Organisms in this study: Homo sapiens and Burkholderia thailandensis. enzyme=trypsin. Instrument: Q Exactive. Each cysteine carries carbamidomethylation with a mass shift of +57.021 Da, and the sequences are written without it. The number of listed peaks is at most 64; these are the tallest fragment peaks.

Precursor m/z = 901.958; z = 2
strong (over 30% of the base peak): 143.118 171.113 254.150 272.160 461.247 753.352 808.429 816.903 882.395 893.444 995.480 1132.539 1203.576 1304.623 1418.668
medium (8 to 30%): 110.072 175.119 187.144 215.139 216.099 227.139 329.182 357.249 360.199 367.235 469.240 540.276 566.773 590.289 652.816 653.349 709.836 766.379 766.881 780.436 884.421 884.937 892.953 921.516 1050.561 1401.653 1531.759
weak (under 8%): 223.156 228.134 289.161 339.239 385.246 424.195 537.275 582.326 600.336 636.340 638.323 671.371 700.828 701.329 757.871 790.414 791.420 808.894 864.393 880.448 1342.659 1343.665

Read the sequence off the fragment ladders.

With a charge of 2+, the precursor at m/z 901.958 amounts to 1801.901 Da as a neutral molecule.

y series, C-terminal residue first, counted from water plus a proton (19.018):
y1 175.119: +156.101 = R
y2 289.161: +114.042 = N
y3 360.199: +71.038 = A
y4 461.247: +101.048 = T
y5 590.289: +129.042 = E
y6 753.352: +163.063 = Y
y7 882.395: +129.043 = E
y8 995.480: +113.085 = L/I
y9 1132.539: +137.059 = H
y10 1203.576: +71.037 = A
y11 1304.623: +101.047 = T
y12 1418.668: +114.045 = N
y13 1531.759: +113.091 = L/I
Delta (MH+ - last y): 271.15 = an unresolved gap

b ions: N-terminus first, starting mass one proton (1.007):
b2 171.113: +170.106 = maybe A + V, or G + L/I; order not shown
b3 272.160: +101.047 = T
b4 385.246: +113.086 = L/I
b6 600.336: +215.090 = maybe N + T, or Q + S; order not shown
b7 671.371: +71.035 = A
b8 808.429: +137.058 = H
b9 921.516: +113.087 = L/I
b10 1050.561: +129.045 = E
b12 1342.659: +292.098 = maybe E + Y; order not shown

Combined: {170.106}TLNTAHLEYETANR. These steps give only the mass of each gap. I and L are not distinguished.

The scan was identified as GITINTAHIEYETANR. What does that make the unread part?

GI accounts for the 170.106 gap (calc. 170.106).
Peptide mass: 1801.896 Da (calculated).

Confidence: 99%
Annotation: 175.119 -> y1, 289.161 -> y2, 360.199 -> y3, 461.247 -> y4, 590.289 -> y5, 753.352 -> y6, 882.395 -> y7, 995.480 -> y8, 1132.539 -> y9, 566.773 -> y9^2+, 1203.576 -> y10, 1304.623 -> y11, 652.816 -> y11^2+, 1418.668 -> y12, 709.836 -> y12^2+, 1531.759 -> y13, 766.379 -> y13^2+, 816.903 -> y14^2+, 171.113 -> b2, 272.160 -> b3, 385.246 -> b4, 600.336 -> b6, 671.371 -> b7, 808.429 -> b8, 921.516 -> b9, 1050.561 -> b10, 1342.659 -> b12, 757.871 -> b14^2+, 864.393 -> y7-H2O, 700.828 -> y12-H2O^2+, 701.329 -> y12-NH3^2+, 254.150 -> b3-H2O, 367.235 -> b4-H2O, 582.326 -> b6-H2O, 790.414 -> b8-H2O, 143.118 -> a2, 357.249 -> a4, 780.436 -> a8, 892.953 -> precursor-H2O^2+, 893.444 -> precursor-NH3^2+, 187.144 -> internal IT-CO, 215.139 -> internal IT, 216.099 -> internal NT, 228.134 -> internal IN, 329.182 -> internal TIN, 424.195 -> internal NTAH, 110.072 -> H immonium, 766.881 -> y13^2+ M+1, 1343.665 -> b12 M+1